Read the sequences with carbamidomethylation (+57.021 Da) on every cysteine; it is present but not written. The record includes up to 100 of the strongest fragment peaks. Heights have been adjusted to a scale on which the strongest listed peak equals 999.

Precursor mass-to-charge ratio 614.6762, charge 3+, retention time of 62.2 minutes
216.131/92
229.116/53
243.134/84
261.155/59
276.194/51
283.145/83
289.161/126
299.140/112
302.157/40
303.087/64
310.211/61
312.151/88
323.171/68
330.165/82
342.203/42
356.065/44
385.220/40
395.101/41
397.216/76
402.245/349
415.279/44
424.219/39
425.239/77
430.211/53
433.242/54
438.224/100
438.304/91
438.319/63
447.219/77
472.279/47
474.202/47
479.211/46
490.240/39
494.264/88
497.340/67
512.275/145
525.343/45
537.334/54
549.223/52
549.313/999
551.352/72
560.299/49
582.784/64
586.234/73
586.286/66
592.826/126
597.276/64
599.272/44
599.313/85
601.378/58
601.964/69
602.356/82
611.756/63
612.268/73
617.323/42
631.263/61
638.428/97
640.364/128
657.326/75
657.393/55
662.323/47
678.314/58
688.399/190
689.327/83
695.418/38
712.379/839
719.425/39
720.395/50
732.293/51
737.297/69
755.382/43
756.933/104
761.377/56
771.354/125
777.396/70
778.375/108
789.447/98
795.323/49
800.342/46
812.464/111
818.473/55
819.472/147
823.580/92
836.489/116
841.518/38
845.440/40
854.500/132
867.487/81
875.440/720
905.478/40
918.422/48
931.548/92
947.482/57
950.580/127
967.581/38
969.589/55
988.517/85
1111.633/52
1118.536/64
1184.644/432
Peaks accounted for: 289.161 -> y2; 402.245 -> y3; 549.313 -> y4; 712.379 -> y5; 875.440 -> y6; 438.224 -> y6^2; 988.517 -> y7; 1184.644 -> y9; 592.826 -> y9^2; 756.933 -> y12^2; 330.165 -> b3; 854.500 -> b8; 967.581 -> b9; 385.220 -> y3-NH3; 312.151 -> b3-H2O; 425.239 -> b4-H2O; 512.275 -> b5-H2O; 640.364 -> b6-H2O; 836.489 -> b8-H2O; 310.211 -> internal PVI; 438.304 -> internal KPVI; 474.202 -> internal YYF
Candidates:
- ESLLSKPVIYYFLNR 99%
PTMs: none
Elemental formula: C88H136N20O23
Theoretical neutral mass: 1841.0087 Da
Precursor error: -1.1 ppm
Order taken from the database: E1-L3, L4-K6, P7-V8, N14-R15

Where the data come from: The sample derives from Arabidopsis thaliana. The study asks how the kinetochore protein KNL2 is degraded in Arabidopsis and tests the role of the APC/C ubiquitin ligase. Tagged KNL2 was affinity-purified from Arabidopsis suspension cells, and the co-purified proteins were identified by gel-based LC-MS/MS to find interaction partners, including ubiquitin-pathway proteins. Sample conditions: extract: IgG bead affinity purification, in-gel tryptic digest. The protease used was trypsin. For these measurements the instrument was maXis.